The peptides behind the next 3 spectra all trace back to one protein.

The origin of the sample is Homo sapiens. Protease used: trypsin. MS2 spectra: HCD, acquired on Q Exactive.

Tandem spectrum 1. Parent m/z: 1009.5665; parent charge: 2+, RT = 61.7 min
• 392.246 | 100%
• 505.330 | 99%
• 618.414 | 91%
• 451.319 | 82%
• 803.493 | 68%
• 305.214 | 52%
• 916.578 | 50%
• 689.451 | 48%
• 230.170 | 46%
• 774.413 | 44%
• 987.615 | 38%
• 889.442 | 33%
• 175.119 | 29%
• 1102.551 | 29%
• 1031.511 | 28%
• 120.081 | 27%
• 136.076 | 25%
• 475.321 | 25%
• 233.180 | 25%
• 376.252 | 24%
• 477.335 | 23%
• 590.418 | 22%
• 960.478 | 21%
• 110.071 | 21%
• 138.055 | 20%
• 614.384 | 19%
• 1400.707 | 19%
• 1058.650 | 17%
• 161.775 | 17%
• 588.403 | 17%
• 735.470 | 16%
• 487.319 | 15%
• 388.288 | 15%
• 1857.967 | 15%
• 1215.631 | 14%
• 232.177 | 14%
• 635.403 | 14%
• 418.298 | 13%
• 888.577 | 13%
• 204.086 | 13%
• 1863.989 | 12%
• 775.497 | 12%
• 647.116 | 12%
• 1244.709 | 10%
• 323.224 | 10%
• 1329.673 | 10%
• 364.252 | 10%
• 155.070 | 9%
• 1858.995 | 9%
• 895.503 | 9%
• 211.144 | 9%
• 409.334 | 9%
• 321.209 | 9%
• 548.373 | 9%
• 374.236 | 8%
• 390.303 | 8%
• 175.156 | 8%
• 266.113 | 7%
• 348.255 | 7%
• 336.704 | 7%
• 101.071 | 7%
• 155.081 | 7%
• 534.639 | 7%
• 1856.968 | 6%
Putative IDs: {"[+304.2071]-SLIANLAAAN[+0.9840]C[+57.0215]YK[+304.2071]": "99%"}
Fragment assignments: 392.25 [b1] | 505.33 [b2] | 618.41 [b3] | 451.32 [y1] | 803.49 [b5] | 305.21 [intact tag] | 916.58 [b6] | 689.45 [b4] | 774.41 [y3] | 987.62 [b7] | 889.44 [y4] | 1102.55 [y7] | 1031.51 [y6] | 136.08 [imm Y] | 477.34 [a2] | 590.42 [a3] | 960.48 [y5] | 614.38 [y2] | 1400.71 [y10] | 1058.65 [b8] | 487.32 [b2-H2O] | 1215.63 [y8] | 888.58 [a6] | 775.50 [a5] | 1244.71 [b10] | 1329.67 [y9] | 364.25 [a1]

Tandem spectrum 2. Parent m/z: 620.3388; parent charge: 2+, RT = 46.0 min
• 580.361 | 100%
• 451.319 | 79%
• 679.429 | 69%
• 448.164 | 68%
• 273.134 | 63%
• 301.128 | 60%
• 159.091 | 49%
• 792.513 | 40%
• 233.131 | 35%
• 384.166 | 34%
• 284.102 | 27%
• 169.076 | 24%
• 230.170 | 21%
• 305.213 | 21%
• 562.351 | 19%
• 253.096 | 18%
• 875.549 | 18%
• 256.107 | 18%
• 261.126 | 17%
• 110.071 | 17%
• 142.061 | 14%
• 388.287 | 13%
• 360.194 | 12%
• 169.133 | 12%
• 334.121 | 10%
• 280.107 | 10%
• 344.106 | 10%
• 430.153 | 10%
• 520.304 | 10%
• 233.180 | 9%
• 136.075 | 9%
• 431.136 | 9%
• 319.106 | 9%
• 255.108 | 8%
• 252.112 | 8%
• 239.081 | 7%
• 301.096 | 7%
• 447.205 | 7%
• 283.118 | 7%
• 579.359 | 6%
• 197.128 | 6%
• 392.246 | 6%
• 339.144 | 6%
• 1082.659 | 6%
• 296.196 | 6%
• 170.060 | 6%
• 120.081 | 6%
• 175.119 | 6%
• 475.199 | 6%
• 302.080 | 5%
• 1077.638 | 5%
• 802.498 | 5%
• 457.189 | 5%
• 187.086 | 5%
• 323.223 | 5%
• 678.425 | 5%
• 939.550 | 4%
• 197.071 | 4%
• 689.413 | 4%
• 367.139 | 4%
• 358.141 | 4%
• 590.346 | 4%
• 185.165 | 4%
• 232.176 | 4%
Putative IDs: {"NWM[+15.9949]LVEK[+304.2071]": "99%"}
Fragment assignments: 580.36 [y2] | 451.32 [y1] | 679.43 [y3] | 448.16 [b3] | 273.13 [a2] | 301.13 [b2] | 159.09 [imm W] | 792.51 [y4] | 233.13 [M[+15.9949]L-CO internal] | 384.17 [b3-CH4SO] | 284.10 [b2-NH3] | 305.21 [intact tag] | 562.35 [y2-H2O] | 875.55 [y5-CH4SO] | 261.13 [M[+15.9949]L internal] | 360.19 [M[+15.9949]LV internal] | 334.12 [WM[+15.9949] internal] | 430.15 [b3-H2O] | 431.14 [b3-NH3] | 447.21 [WM[+15.9949]L internal] | 283.12 [b2-H2O] | 939.55 [y5]

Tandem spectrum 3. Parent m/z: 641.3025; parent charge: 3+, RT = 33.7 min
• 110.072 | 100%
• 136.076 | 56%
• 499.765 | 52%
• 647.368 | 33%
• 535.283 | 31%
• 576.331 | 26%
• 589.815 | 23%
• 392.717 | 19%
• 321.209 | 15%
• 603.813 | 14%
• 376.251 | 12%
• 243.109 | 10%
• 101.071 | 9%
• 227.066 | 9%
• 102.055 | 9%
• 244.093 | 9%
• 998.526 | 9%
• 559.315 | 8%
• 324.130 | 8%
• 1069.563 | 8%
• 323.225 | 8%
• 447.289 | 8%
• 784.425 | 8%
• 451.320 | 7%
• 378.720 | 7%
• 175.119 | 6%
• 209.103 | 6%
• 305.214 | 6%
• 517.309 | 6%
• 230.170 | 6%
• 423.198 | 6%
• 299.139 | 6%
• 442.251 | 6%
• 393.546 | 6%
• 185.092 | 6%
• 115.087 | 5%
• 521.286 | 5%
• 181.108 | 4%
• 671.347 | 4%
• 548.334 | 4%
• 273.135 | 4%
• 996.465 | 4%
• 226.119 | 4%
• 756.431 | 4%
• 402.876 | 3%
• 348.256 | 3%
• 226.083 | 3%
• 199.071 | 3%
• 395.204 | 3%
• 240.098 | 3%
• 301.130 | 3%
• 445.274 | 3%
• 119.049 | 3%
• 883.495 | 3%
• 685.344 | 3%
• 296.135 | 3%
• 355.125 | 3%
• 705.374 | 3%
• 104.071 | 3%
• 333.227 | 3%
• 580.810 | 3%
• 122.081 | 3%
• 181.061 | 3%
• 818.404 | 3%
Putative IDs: {"[+304.2071]-AAEAHVDAHYYEQN": "99%"}
Fragment assignments: 110.07 [imm H] | 136.08 [imm Y] | 499.77 [b7++] | 647.37 [b4] | 535.28 [b8++] | 576.33 [b3] | 392.72 [b5++] | 603.81 [b9++] | 376.25 [b1] | 243.11 [y2-H2O] | 101.07 [imm Q] | 102.06 [imm E] | 244.09 [y2-NH3] | 998.53 [b7] | 324.13 [DAH internal] | 1069.56 [b8] | 447.29 [b2] | 784.43 [b5] | 209.10 [AH internal] | 305.21 [intact tag] | 423.20 [AHVD internal] | 442.25 [b6++] | 181.11 [AH-CO internal] | 548.33 [a3] | 273.14 [HY-CO internal] | 756.43 [a5] | 348.26 [a1] | 301.13 [HY internal] | 883.50 [b6] | 685.34 [b10++]

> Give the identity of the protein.
Adenosine kinase (ADK, P55263).

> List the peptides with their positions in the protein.
AAEAHVDAHYYEQN (120-133), SLIANLAAANCYK (150-162), NWMLVEK (172-178).

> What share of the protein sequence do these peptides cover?
34 of 362 residues, which is 9%.